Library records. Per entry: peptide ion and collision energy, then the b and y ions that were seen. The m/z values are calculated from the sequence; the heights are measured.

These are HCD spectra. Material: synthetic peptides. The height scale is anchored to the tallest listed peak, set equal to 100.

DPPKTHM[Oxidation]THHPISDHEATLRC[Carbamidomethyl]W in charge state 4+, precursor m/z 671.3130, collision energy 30
• 213.0870 — 20 b(2)
• 365.1278 — 7 y(2)
• 521.2289 — 10 y(3)
• 531.2453 — 5 b(9)++
• 536.7533 — 28 y(8)++
• 541.2562 — 12 y(13)+++
• 583.2705 — 12 b(15)+++
• 586.9425 — 5 y(14)+++
• 599.7747 — 13 b(10)++
• 626.2847 — 24 b(16)+++
• 634.3130 — 20 y(4)
• 637.7828 — 12 y(10)++
• 649.9637 — 9 b(17)+++
• 694.3248 — 7 y(11)++
• 715.3231 — 13 y(17)+++
• 735.3607 — 56 y(5)
• 742.8512 — 86 y(12)++
• 748.3592 — 43 b(13)++
• 749.0057 — 16 y(18)+++
• 791.7040 — 14 y(19)+++
• 805.8726 — 12 b(14)++
• 806.3978 — 100 y(6)
• 811.3806 — 18 y(13)++
• 824.0549 — 94 y(20)+++
• 874.4021 — 6 b(15)++
• 935.4404 — 40 y(7)
• 1072.4811 — 10 y(17)++
• 1072.4993 — 10 y(8)
• 1274.5582 — 6 y(10)

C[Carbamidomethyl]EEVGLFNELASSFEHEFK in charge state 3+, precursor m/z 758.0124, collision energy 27
• 147.1128 — 11 y(1)
• 290.0805 — 53 b(2)
• 294.1812 — 18 y(2)
• 419.1231 — 59 b(3)
• 505.7325 — 15 y(8)++
• 792.8701 — 28 y(13)++
• 877.9229 — 100 y(15)++
• 923.4258 — 16 y(7)
• 927.4570 — 34 y(16)++
• 991.9783 — 41 y(17)++
• 1010.4578 — 56 y(8)
• 1081.4949 — 69 y(9)

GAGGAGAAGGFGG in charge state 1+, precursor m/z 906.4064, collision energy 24
• 243.1088 — 2 b(4)
• 280.1292 — 6 y(3)
• 314.1459 — 16 b(5)
• 337.1506 — 4 y(4)
• 371.1674 — 7 b(6)
• 394.1721 — 9 y(5)
• 442.2045 — 43 b(7)
• 465.2092 — 51 y(6)
• 513.2416 — 79 b(8)
• 536.2463 — 21 y(7)
• 570.2631 — 31 b(9)
• 593.2678 — 55 y(8)
• 627.2845 — 43 b(10)
• 664.3049 — 18 y(9)
• 721.3264 — 16 y(10)
• 774.3529 — 100 b(11)
• 778.3478 — 57 y(11)
• 831.3744 — 35 b(12)
• 849.3849 — 3 y(12)

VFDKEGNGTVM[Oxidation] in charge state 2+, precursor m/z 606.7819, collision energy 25
• 166.0532 — 100 y(1)
• 247.1441 — 20 b(2)
• 265.1216 — 36 y(2)
• 362.1711 — 7 b(3)
• 366.1693 — 3 y(3)
• 423.1908 — 4 y(4)
• 424.2009 — 1 b(8)++
• 474.7247 — 5 b(9)++
• 483.7135 — 1 y(9)++
• 490.2660 — 4 b(4)
• 524.2589 — 1 b(10)++
• 537.2337 — 3 y(5)
• 557.2477 — 12 y(10)++
• 594.2552 — 5 y(6)
• 619.3086 — 7 b(5)
• 676.3301 — 4 b(6)
• 723.2978 — 4 y(7)
• 790.3730 — 7 b(7)
• 847.3945 — 3 b(8)
• 851.3928 — 7 y(8)
• 948.4421 — 21 b(9)
• 966.4197 — 38 y(9)
• 1047.5105 — 28 b(10)
• 1113.4882 — 9 y(10)

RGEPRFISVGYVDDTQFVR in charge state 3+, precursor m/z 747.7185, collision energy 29
• 175.1190 — 64 y(1)
• 298.6668 — 14 b(5)++
• 343.1725 — 55 b(3)
• 421.2558 — 7 y(3)
• 472.2591 — 10 b(8)++
• 521.7933 — 9 b(9)++
• 550.3040 — 9 b(10)++
• 631.8356 — 17 b(11)++
• 650.3621 — 72 y(5)
• 681.3699 — 15 b(12)++
• 738.8834 — 84 b(13)++
• 765.3890 — 55 y(6)
• 796.3968 — 100 b(14)++
• 880.4159 — 31 y(7)
• 910.9500 — 24 b(16)++
• 949.9916 — 89 y(16)++
• 979.4843 — 26 y(8)
• 984.4841 — 18 b(17)++
• 1014.5129 — 32 y(17)++
• 1043.0237 — 14 y(18)++
• 1199.5691 — 25 y(10)

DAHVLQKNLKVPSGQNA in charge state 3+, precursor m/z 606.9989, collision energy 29
• 187.0713 — 38 b(2)
• 204.0979 — 64 y(2)
• 324.1302 — 69 b(3)
• 396.7218 — 4 b(7)++
• 423.1987 — 58 b(4)
• 453.7432 — 16 b(8)++
• 510.2853 — 12 b(9)++
• 536.2827 — 35 b(5)
• 573.2627 — 19 y(6)
• 574.3328 — 15 b(10)++
• 623.8669 — 54 b(11)++
• 664.3413 — 33 b(6)
• 672.3933 — 7 b(12)++
• 698.8990 — 6 y(13)++
• 715.9094 — 19 b(13)++
• 744.4201 — 29 b(14)++
• 748.4332 — 4 y(14)++
• 792.4363 — 13 b(7)
• 800.4261 — 23 y(8)
• 808.4493 — 100 b(15)++
• 816.9626 — 4 y(15)++
• 865.4708 — 5 b(16)++
• 906.4792 — 6 b(8)
• 1019.5632 — 9 b(9)
• 1027.5531 — 4 y(10)
• 1246.7267 — 9 b(11)